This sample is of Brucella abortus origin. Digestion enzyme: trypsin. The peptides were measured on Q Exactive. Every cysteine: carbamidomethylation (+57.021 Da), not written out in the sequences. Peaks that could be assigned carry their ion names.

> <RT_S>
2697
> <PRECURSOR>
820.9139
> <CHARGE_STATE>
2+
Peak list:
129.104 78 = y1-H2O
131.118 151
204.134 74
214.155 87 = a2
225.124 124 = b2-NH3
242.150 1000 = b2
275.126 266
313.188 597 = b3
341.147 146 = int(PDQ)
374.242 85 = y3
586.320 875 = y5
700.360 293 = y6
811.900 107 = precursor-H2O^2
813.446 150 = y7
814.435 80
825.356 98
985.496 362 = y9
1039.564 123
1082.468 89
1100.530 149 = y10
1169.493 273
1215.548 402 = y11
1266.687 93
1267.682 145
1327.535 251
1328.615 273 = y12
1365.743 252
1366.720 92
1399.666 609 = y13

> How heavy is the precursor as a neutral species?
The neutral mass is 1639.813 Da, from (m/z − 1.00728) × 2.

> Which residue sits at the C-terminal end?
Lysine [K].

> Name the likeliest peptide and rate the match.
IQALDDGDLNPDQVK - secure, 99%

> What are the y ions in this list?
y3, y5, y6, y7, y9, y10, y11, y12 and y13.

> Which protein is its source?
RNA polymerase sigma factor RpoH (rpoH, Q57BM6), residues 146 to 160.

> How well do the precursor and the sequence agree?
Theory gives m/z 820.9099; the error is then +4.8 ppm.